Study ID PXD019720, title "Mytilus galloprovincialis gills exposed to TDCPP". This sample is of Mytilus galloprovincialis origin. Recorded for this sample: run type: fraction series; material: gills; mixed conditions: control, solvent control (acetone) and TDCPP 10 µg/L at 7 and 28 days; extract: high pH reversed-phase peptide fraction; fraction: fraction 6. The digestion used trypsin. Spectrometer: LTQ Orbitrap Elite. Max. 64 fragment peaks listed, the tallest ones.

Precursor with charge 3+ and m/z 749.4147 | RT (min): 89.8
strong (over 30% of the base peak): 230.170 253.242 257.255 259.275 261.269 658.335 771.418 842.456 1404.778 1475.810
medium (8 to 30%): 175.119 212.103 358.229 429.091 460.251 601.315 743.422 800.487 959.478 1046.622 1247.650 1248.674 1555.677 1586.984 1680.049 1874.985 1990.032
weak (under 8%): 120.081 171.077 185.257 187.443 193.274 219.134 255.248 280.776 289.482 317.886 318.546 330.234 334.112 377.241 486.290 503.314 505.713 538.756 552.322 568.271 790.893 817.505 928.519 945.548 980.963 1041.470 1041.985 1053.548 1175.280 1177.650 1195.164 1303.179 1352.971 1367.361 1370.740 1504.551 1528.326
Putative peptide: [TMT6plex]-QQDGIAPNFTQK[TMT6plex]PSTR
Match probability: 99%
Modifications: a TMT 6/10/11-plex tag on the N-terminus and a TMT 6/10/11-plex tag on K12
Molecular formula: C92[13C]8H162N26[15N]2O30
Precursor mass error: +0.1 ppm
Backbone bonds with an ion: 11 of 15
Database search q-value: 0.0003
Residues whose order the peaks leave open: P7-N8, T10-Q11, P13-T15
What each peak is:
m/z 175.12: y1
m/z 460.25: y4
m/z 817.51: y5
m/z 1046.62: y7
m/z 1404.78: y10
m/z 1475.81: y11
m/z 358.23: b1
m/z 486.29: b2
m/z 601.32: b3
m/z 658.34: b4
m/z 771.42: b5
m/z 842.46: b6
m/z 1053.55: b8
m/z 800.49: y5-17
m/z 330.23: a1
m/z 743.42: a5
m/z 120.08: immonium F
m/z 230.17: intact tag